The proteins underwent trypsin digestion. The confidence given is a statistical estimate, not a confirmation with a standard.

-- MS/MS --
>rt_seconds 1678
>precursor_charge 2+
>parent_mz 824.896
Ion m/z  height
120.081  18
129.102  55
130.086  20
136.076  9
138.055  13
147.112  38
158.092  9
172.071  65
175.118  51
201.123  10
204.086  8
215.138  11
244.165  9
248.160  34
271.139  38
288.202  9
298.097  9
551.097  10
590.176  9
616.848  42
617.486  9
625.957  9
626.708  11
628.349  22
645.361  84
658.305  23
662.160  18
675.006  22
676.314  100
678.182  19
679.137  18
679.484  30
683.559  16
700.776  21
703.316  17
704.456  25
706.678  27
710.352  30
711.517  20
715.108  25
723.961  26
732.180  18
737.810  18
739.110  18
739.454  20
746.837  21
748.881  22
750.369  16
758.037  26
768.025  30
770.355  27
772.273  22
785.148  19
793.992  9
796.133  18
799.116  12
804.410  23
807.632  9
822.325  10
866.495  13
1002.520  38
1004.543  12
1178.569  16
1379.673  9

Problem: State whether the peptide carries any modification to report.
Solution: Affirmative: carbamidomethylation on C7.

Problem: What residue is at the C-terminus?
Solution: Lysine [K].

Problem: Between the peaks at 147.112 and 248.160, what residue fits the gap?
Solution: Observed difference: 101.048. Matching residue: threonine (T). Residue mass: 101.048.

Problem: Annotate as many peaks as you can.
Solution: 676.31 -> y6, 172.07 -> b2, 129.10 -> y1-H2O, 271.14 -> b3, 147.11 -> y1, 248.16 -> y2, 658.31 -> y6-H2O, 804.41 -> y7, 130.09 -> y1-NH3, 1178.57 -> y10

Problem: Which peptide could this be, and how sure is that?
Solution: {"GNVAETC(+57.02)IKPSEDTK": "secure, 99%"}

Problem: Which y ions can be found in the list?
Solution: y1, y2, y6, y7 and y10.